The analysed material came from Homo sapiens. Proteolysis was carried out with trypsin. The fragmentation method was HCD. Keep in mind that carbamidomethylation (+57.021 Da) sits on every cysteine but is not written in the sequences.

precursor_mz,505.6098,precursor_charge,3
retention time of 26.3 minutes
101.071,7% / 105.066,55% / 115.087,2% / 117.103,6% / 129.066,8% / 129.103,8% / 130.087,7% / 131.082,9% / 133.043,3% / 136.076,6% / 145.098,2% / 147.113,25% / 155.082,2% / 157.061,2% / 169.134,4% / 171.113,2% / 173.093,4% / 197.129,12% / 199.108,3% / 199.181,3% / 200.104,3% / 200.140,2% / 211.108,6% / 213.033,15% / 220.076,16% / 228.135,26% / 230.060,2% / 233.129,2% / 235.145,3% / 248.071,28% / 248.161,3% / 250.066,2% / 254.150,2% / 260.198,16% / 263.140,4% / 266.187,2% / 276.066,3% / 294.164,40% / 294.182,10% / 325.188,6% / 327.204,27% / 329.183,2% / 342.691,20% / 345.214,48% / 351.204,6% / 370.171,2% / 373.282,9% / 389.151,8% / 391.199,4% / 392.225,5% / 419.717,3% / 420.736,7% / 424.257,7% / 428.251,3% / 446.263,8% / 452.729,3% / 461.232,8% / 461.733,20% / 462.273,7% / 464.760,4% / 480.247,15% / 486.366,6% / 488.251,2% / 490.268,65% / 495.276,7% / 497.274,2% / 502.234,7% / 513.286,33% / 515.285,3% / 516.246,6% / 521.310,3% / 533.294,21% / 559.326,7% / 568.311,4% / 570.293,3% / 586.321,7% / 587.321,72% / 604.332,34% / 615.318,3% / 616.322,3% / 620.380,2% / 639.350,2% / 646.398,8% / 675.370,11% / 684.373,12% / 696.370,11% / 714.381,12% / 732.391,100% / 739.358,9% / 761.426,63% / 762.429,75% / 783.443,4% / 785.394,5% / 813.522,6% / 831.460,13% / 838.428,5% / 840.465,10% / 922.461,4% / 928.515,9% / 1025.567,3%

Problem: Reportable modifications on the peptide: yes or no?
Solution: No reportable modification.

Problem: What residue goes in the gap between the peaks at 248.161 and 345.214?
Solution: A gap of 97.053 fits proline (P), residue mass 97.053.

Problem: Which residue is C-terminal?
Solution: Lysine [K].

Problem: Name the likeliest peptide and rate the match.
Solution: VQVYPPVGAASTPTK [secure, 99%]

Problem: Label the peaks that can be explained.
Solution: 101.071 [Imm-Q], 129.066 [internal GA], 129.103 [y1-H2O], 130.087 [y1-NH3], 136.076 [Imm-Y], 147.113 [y1], 169.134 [internal PV-CO], 171.113 [internal TP-CO], 197.129 [internal PV], 199.108 [internal TP], 200.104 [internal GAA], 200.140 [a2], 211.108 [b2-NH3], 228.135 [b2], 235.145 [internal VY-CO], 248.161 [y2], 254.150 [internal PVG], 263.140 [internal VY], 294.182 [internal PPV], 325.188 [internal PVGA], 327.204 [b3], 329.183 [y7-H2O++], 345.214 [y3], 351.204 [internal PPVG], 391.199 [internal QVY], 428.251 [y4-H2O], 446.263 [y4], 462.273 [a4], 464.760 [y10++], 488.251 [internal QVYP], 490.268 [b4], 513.286 [y11++], 515.285 [y5-H2O], 533.294 [y5], 559.326 [a5], 570.293 [b5-NH3], 586.321 [y6-H2O], 587.321 [b5], 604.332 [y6], 675.370 [y7], 684.373 [b6], 714.381 [y8-H2O], 732.391 [y8], 783.443 [b7], 831.460 [y9], 840.465 [b8], 928.515 [y10], 1025.567 [y11]